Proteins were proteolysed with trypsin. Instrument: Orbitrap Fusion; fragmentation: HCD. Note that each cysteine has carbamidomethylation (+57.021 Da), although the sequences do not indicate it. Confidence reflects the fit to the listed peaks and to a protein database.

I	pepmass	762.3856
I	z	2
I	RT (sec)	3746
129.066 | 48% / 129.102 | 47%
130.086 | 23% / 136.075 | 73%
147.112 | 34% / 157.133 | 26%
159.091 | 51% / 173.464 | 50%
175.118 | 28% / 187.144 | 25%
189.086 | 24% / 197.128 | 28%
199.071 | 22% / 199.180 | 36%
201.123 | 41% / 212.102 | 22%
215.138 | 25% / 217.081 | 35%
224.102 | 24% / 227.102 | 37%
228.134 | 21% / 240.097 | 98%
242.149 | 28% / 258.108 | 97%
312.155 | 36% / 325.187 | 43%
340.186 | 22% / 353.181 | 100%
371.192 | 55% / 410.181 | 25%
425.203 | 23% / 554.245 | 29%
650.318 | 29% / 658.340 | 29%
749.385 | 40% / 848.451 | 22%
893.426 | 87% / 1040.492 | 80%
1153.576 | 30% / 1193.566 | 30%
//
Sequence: EQLIFPEIEYDK
Assignment confidence: 0.75
Not ruled out: EQIIFPEIEYDK (prob. 0.25)
These differ only by I and L, which have the same mass.
Marked peaks (first sequence):
- 353.181: b3-H2O
- 240.097: b2-H2O
- 258.108: b2
- 893.426: y7
- 1040.492: y8
- 136.075: immonium Y
- 371.192: b3
- 129.102: y1-H2O
- 227.102: internal PE
- 147.112: y1
- 1153.576: y9
- 554.245: y4
- 242.149: internal QL
- 130.086: y1-NH3
- 425.203: y3
- 340.186: internal PEI